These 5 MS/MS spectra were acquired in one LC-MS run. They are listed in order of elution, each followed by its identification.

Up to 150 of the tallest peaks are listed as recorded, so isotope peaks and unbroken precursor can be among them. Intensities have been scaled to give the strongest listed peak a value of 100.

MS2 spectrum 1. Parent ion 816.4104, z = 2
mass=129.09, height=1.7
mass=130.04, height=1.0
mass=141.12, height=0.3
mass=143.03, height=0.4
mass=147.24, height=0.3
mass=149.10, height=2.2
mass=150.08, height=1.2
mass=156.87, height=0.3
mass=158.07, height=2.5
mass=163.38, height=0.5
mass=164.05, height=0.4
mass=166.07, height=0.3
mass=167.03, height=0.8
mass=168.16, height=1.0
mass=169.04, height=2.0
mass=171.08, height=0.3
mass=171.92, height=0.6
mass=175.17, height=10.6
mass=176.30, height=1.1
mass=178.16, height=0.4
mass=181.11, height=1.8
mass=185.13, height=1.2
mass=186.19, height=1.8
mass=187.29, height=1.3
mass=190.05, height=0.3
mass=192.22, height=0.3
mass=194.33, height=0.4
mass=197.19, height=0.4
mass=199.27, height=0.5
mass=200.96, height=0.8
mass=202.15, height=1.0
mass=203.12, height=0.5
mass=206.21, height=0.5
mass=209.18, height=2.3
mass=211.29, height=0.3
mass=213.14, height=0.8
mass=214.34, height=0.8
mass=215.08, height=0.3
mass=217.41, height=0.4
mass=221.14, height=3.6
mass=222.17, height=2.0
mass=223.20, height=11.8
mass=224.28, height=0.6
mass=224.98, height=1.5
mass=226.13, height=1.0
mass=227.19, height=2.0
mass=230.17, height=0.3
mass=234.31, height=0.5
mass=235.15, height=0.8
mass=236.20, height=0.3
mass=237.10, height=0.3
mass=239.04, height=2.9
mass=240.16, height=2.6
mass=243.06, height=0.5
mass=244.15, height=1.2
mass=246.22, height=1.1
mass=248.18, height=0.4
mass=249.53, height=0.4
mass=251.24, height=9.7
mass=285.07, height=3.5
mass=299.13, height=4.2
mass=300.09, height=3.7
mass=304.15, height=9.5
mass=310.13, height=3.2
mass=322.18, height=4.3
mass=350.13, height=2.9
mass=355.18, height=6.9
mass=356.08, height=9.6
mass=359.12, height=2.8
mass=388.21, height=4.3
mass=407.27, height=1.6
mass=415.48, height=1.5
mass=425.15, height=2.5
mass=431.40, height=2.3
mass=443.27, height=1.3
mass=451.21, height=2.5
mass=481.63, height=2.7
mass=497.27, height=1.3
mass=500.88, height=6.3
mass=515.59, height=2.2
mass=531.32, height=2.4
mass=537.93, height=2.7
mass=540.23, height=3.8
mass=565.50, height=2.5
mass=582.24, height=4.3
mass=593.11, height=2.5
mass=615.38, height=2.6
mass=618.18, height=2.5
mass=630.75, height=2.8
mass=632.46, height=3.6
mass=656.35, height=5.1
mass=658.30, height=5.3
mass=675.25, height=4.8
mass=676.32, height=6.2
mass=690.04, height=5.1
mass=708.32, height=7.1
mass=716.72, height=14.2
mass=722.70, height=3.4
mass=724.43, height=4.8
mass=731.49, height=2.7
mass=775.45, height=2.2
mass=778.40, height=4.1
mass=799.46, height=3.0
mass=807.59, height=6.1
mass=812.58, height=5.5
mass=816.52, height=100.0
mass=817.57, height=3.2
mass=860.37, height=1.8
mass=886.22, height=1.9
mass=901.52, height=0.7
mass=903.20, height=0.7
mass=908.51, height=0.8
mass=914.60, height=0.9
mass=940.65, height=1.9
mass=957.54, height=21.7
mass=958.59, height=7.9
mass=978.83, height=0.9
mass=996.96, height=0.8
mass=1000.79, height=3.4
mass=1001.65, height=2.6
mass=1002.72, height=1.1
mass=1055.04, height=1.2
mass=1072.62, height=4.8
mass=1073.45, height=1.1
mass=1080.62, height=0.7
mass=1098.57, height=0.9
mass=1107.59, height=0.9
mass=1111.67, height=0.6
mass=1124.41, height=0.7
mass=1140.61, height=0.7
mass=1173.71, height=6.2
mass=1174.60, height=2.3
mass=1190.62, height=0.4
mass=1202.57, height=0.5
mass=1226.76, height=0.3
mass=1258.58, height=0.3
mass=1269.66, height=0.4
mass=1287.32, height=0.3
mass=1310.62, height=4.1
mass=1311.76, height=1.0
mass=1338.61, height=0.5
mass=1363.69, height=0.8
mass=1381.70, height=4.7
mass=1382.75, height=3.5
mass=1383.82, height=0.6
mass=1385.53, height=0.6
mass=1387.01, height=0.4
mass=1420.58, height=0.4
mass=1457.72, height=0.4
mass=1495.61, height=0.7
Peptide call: HIAHTDPELTEAAAR [near certain, 99%]
What each peak is: 175.17 y1 +R, 246.22 y2 +A, 388.21 y4 +AA, 731.49 y7 +LTE, 860.37 y8 +E, 957.54 y9 +P, 1072.62 y10 +D, 1173.71 y11 +T, 1310.62 y12 +H, 1381.70 y13 +A, 251.24 b2 +HI, 322.18 b3 +A, 675.25 b6 +HTD, 901.52 b8 +PE, 451.21 b8++, 1457.72 b14, 299.13 y3-H2O, 1363.69 y13-H2O, 304.15 b3-H2O, 223.20 a2, 807.59 parent-H2O++, 958.59 y9 M+1, 1073.45 y10 M+1, 1174.60 y11 M+1, 1311.76 y12 M+1, 1382.75 y13 M+1

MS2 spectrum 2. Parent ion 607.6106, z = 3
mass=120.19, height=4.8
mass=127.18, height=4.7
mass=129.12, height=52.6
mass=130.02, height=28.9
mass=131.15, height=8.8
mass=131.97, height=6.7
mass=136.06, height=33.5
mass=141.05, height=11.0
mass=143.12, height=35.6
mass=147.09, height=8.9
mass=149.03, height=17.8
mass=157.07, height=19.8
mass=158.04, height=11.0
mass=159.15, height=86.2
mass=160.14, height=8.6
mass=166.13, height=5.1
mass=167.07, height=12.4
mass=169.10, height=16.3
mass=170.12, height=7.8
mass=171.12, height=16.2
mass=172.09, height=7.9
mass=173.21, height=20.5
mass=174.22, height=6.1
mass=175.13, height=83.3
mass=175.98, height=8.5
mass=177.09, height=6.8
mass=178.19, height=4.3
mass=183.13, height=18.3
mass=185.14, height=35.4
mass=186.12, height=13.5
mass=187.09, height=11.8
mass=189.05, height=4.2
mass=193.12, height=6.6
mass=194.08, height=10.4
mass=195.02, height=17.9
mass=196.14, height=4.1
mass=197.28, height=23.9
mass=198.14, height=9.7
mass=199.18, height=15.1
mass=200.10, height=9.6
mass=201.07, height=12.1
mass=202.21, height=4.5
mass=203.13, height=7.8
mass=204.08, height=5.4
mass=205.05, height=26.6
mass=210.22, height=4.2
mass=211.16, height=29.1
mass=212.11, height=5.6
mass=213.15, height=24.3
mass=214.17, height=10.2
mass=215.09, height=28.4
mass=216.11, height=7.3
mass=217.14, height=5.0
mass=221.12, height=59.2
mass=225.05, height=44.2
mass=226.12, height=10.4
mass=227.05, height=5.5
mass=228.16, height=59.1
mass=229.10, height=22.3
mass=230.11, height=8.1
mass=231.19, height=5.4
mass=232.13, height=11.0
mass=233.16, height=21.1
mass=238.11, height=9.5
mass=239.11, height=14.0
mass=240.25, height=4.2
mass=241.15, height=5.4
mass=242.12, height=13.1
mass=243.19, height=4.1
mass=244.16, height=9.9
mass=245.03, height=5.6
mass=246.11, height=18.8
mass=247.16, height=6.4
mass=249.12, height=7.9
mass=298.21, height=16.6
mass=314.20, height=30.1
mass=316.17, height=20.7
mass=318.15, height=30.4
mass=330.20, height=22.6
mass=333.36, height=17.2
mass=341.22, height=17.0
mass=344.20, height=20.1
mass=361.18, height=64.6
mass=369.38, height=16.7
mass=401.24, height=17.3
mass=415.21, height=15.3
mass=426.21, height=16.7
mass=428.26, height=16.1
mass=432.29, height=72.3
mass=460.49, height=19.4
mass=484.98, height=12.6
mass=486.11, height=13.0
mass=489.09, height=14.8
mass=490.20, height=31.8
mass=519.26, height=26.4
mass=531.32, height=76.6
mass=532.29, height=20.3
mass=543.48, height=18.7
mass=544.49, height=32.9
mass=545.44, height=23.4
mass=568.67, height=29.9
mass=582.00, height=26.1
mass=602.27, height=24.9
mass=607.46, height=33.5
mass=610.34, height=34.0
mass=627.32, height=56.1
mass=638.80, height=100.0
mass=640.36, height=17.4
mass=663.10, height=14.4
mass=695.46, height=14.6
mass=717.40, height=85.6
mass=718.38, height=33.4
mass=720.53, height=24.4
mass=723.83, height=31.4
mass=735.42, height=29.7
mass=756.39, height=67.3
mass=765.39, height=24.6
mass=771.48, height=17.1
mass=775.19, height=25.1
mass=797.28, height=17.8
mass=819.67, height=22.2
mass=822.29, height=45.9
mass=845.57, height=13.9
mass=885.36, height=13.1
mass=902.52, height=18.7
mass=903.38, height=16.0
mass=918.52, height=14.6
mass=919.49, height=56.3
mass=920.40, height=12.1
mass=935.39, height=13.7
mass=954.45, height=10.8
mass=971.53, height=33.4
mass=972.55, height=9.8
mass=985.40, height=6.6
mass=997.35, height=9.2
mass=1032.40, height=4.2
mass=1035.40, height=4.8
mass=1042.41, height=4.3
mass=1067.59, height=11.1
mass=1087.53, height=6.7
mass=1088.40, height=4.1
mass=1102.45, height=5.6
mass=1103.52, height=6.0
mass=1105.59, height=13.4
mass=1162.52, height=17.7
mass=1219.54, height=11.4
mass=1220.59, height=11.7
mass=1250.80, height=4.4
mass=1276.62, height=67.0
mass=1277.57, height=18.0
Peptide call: VQM[Oxidation]GIGGGWYEHEWR [near certain, 99%]
What each peak is: 175.13 y1 +R, 361.18 y2 +W, 490.20 y3 +E, 627.32 y4 +H, 314.20 y4++, 756.39 y5 +E, 919.49 y6 +Y, 1105.59 y7 +W, 1162.52 y8 +G, 582.00 y8++, 1219.54 y9 +G, 610.34 y9++, 1276.62 y10 +G, 638.80 y10++, 695.46 y11++ +I, 723.83 y12++ +G, 797.28 y13++ +M[Oxidation], 228.16 b2 +VQ, 432.29 b4 +M[Oxidation]G, 330.20 b7++ +IGG, 902.52 b9 +GW, 344.20 y2-NH3, 1087.53 y7-H2O, 210.22 b2-H2O, 211.16 b2-NH3, 415.21 b4-NH3, 136.06 Imm-Y, 159.15 Imm-W, 920.40 y6 M+1, 1088.40 y7-H2O M+1, 1277.57 y10 M+1

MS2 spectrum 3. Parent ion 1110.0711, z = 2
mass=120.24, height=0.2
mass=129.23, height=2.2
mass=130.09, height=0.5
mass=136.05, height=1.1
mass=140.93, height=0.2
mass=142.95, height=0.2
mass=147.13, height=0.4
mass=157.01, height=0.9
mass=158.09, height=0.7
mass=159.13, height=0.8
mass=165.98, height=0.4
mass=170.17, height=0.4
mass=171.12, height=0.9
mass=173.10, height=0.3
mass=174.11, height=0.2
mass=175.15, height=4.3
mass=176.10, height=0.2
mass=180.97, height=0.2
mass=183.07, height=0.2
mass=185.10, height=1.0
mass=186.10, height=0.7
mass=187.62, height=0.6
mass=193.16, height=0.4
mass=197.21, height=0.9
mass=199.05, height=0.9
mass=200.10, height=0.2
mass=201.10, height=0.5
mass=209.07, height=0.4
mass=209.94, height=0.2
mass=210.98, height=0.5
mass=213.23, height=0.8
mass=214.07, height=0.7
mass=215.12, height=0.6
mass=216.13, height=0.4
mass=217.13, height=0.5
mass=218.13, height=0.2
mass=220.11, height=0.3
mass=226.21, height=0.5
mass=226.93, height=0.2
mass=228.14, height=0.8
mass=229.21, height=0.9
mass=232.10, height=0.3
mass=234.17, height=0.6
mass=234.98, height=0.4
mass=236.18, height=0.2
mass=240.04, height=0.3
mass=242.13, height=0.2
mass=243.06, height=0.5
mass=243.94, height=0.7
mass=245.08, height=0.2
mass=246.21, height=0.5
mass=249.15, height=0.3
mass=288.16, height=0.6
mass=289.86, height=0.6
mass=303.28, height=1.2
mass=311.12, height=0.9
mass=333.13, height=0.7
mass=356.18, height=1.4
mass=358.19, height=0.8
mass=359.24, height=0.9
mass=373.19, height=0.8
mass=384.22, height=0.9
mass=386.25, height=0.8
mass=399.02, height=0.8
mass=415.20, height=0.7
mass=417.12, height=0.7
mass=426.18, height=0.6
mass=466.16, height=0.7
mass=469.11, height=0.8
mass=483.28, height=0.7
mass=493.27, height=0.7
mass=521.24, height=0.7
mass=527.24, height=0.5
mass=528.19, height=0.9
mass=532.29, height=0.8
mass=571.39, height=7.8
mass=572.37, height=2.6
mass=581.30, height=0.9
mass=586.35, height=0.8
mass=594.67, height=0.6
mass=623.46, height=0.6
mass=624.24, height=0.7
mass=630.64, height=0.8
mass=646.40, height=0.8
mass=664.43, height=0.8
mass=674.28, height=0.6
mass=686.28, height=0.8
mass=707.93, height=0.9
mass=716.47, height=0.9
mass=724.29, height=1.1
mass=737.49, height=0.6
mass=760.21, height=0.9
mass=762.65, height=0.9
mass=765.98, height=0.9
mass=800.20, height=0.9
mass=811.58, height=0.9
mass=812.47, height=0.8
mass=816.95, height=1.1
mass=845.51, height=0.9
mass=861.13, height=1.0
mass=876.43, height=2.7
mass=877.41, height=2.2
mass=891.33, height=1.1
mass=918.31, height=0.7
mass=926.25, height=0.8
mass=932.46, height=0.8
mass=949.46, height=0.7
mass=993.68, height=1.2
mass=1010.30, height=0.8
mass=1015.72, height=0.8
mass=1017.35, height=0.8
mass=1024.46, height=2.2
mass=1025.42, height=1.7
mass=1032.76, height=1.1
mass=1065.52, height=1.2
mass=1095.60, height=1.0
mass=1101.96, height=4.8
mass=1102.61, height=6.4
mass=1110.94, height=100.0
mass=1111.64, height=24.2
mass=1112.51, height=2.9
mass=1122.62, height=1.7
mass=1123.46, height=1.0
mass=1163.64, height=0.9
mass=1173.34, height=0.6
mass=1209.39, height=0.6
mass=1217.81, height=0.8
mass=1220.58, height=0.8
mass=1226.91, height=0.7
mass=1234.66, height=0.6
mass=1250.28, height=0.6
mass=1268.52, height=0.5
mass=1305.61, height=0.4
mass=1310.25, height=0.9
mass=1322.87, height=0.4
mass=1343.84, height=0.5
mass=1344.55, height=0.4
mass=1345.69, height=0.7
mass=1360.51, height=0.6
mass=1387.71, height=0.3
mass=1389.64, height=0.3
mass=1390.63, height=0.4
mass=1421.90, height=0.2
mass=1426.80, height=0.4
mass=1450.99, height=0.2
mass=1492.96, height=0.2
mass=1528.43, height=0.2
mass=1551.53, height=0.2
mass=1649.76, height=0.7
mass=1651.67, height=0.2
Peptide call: RGSGYAVAALC[Carbamidomethyl]GAGGQGDALVLR [near certain, 98%]
What each peak is: 175.15 y1 +R, 288.16 y2 +L, 571.39 y5 +ALV, 686.28 y6 +D, 358.19 b4, 521.24 b5 +Y, 1163.64 b12, 1234.66 b13 +A, 157.01 y1-H2O, 483.28 y4-NH3, 1095.60 y12-H2O, 197.21 b2-NH3, 674.28 b7-NH3, 129.23 a1, 493.27 a5, 1101.96 parent-NH3++, 136.05 Imm-Y, 572.37 y5 M+1

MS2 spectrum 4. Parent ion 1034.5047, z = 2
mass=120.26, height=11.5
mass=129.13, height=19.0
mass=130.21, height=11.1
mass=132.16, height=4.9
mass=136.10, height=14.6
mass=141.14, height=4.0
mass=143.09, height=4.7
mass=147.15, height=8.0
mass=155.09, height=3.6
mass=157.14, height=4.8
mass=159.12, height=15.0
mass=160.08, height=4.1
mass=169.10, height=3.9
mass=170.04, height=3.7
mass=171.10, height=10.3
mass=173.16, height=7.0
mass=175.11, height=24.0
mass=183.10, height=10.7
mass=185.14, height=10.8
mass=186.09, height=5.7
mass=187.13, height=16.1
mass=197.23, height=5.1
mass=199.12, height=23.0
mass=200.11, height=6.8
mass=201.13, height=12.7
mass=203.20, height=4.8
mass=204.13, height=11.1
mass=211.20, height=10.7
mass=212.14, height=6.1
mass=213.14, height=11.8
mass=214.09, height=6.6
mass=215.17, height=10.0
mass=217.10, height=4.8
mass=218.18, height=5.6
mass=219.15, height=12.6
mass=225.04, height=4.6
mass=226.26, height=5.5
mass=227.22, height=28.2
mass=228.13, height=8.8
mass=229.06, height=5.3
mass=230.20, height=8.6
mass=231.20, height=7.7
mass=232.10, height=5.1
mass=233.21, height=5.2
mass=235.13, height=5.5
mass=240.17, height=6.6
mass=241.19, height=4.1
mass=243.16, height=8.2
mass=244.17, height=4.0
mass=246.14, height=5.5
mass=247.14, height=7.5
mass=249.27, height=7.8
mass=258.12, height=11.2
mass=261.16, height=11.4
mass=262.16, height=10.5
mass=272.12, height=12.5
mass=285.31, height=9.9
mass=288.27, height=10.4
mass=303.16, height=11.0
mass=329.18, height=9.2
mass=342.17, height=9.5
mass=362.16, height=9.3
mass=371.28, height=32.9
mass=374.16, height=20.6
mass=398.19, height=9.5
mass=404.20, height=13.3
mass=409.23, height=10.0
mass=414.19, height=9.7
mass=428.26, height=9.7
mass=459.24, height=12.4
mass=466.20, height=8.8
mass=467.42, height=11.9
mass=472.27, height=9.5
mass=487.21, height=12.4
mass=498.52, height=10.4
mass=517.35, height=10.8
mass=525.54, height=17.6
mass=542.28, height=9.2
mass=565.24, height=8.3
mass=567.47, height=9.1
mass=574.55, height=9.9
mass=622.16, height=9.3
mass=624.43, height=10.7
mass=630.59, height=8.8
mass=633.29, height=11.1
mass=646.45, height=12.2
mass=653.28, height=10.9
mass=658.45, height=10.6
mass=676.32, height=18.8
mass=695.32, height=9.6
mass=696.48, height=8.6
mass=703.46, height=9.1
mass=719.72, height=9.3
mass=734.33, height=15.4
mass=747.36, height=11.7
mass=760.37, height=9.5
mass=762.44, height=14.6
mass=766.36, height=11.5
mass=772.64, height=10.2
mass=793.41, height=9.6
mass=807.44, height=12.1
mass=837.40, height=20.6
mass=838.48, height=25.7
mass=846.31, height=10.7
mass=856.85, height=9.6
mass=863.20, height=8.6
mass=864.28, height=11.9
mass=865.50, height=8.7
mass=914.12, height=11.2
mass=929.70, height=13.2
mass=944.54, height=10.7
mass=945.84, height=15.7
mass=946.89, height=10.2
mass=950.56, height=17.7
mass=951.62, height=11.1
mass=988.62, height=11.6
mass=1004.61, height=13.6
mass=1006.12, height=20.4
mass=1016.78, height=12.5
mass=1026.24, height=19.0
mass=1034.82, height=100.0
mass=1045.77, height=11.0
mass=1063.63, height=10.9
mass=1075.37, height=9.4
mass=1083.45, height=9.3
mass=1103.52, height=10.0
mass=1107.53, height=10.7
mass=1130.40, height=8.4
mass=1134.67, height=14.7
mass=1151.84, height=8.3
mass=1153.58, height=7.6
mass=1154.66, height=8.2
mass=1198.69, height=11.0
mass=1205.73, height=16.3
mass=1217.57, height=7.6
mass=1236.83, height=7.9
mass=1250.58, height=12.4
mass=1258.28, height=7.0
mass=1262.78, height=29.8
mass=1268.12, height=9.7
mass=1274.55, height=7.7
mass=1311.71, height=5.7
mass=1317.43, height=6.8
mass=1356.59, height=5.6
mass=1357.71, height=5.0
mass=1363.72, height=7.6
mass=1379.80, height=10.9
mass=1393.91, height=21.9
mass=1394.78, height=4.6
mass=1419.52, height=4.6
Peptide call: IIFVDTEESNWTFDPVR [near certain, 99%]
What each peak is: 175.11 y1 +R, 371.28 y3 +PV, 633.29 y5 +FD, 734.33 y6 +T, 1250.58 y10, 1379.80 y11 +E, 227.22 b2 +II, 374.16 b3 +F, 157.14 y1-H2O, 199.12 a2, 120.26 Imm-F, 159.12 Imm-W

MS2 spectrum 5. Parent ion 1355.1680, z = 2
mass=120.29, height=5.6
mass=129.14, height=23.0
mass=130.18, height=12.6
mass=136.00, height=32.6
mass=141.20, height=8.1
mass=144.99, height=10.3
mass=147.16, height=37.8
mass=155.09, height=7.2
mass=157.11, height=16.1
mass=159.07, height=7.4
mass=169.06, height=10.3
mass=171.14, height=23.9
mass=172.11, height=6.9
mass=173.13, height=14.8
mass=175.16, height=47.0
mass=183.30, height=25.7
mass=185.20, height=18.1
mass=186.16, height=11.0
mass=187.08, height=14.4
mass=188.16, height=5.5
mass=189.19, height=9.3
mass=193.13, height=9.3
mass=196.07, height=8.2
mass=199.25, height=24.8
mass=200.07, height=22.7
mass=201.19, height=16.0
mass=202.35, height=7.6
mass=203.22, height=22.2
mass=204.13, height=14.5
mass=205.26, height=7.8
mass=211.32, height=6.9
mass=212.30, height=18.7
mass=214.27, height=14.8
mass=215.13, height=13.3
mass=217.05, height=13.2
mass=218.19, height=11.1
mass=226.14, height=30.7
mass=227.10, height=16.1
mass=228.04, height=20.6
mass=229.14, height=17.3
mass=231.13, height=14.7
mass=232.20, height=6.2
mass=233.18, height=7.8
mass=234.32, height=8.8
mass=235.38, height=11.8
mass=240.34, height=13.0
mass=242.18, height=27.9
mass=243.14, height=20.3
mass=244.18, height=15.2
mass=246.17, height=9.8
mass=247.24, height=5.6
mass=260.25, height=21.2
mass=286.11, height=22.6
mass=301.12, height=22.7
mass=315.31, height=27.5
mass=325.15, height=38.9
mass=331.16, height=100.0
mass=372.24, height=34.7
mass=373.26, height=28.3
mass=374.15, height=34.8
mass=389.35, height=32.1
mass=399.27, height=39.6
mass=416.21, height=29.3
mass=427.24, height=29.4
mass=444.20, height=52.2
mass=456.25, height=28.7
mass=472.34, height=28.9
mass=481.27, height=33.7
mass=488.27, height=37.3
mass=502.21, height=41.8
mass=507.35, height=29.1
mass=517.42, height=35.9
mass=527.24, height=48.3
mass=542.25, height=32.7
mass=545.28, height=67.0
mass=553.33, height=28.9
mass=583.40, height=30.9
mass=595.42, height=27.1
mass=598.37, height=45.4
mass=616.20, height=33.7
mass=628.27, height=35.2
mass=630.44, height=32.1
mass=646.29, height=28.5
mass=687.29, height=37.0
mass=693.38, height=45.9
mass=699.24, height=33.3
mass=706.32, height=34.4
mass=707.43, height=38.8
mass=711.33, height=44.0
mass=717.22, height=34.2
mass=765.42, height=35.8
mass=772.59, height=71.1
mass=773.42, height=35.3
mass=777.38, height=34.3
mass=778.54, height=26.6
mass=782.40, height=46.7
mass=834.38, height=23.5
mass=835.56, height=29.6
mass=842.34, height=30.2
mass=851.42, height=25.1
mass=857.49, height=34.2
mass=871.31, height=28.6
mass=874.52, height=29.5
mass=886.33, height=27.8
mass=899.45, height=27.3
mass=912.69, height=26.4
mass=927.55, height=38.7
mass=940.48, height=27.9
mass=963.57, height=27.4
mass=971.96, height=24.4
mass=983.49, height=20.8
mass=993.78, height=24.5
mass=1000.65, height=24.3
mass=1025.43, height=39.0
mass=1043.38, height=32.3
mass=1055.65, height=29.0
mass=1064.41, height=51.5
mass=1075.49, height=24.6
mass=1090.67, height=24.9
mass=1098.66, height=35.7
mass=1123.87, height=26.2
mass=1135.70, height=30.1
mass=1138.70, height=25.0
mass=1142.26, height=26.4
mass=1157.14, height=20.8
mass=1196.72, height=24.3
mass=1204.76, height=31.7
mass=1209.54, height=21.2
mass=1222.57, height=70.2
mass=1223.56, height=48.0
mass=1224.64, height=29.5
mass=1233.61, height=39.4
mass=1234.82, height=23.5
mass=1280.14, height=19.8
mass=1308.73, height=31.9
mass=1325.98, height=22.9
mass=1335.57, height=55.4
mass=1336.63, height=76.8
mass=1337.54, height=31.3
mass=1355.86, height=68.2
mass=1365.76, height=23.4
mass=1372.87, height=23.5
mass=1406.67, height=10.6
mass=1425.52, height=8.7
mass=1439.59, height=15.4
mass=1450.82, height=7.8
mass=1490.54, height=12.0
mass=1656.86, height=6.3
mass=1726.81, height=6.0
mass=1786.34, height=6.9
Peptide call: SDQITTTAGDAVTILSATEC[Carbamidomethyl]WDLLK [near certain, 98%]
What each peak is: 147.16 y1 +K, 260.25 y2 +L, 373.26 y3 +L, 488.27 y4 +D, 834.38 y6 +C[Carbamidomethyl]W, 963.57 y7 +E, 1064.41 y8 +T, 1135.70 y9 +A, 1222.57 y10 +S, 1335.57 y11 +L, 331.16 b3 +SDQ, 444.20 b4 +I, 545.28 b5 +T, 646.29 b6 +T, 129.14 y1-H2O, 242.18 y2-H2O, 427.24 b4-NH3, 527.24 b5-H2O, 628.27 b6-H2O, 857.49 b9-H2O, 1043.38 b11-H2O, 175.16 a2, 416.21 a4, 159.07 Imm-W, 1223.56 y10 M+1

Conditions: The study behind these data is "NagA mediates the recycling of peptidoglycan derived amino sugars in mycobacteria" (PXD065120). The sample originates from Mycolicibacterium smegmatis. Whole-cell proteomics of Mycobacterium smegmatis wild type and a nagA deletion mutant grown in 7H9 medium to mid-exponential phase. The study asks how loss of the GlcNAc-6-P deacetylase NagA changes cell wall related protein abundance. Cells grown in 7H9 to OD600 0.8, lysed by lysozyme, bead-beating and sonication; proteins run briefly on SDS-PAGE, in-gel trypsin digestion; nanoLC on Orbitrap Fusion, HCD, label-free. The sample: material: whole cells; medium: Middlebrook 7H9; time: mid-exponential phase (OD600 0.8); genotype: wild type. The sample was digested using trypsin. Instrument of acquisition: Orbitrap Fusion. Fragment masses are of low resolution, good to about 0.5 m/z.